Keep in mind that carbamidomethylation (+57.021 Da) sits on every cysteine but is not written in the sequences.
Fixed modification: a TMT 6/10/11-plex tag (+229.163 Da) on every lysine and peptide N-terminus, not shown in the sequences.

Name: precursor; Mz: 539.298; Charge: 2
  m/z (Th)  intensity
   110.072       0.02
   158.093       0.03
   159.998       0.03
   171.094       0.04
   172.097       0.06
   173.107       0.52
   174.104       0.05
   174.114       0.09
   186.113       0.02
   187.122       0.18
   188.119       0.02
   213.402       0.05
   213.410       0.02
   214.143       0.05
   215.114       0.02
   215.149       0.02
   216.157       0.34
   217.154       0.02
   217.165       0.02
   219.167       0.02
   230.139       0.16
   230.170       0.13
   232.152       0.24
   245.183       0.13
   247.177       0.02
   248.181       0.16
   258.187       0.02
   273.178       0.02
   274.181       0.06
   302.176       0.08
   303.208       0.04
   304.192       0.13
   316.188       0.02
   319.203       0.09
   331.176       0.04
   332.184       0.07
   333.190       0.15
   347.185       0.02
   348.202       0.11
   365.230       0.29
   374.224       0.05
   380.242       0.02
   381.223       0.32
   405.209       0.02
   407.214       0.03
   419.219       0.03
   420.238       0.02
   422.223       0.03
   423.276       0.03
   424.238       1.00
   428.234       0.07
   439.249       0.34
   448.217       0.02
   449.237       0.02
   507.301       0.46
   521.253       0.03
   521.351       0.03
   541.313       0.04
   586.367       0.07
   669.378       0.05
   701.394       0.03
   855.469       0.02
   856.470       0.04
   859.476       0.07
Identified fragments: y5 (586.367), y6 +D (701.394), y1-NH3 (158.093), y2-NH3 (215.114), b2-CH4SO (428.234), b4-CH4SO (669.378), precursor-CH4SO++ (507.301), tag ion (230.170)
Possible peptides: {"M[Oxidation]DIQLGR": "90%"}
Mods: oxidation on M1
Intensity explained: 13%
Bonds covered: 2 of 6
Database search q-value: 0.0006

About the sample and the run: organism=Synechococcus elongatus PCC 7942 = FACHB-805. Acetone precipitation, TFE-assisted reduction/alkylation, trypsin/LysC digestion, C18 StageTip cleanup, TMT labelling and pooling; nanoLC C18 125-min gradient on Q Exactive HF-X, top-15 HCD DDA. The sample: strain: PCC 7942; method: TMT labelling, nanoLC-MS/MS Q Exactive HF-X, HCD DDA; mixed conditions: uninduced, 2 h induced, 4 h induced degron system (3 replicates each). Protein digestion was performed with trypsin.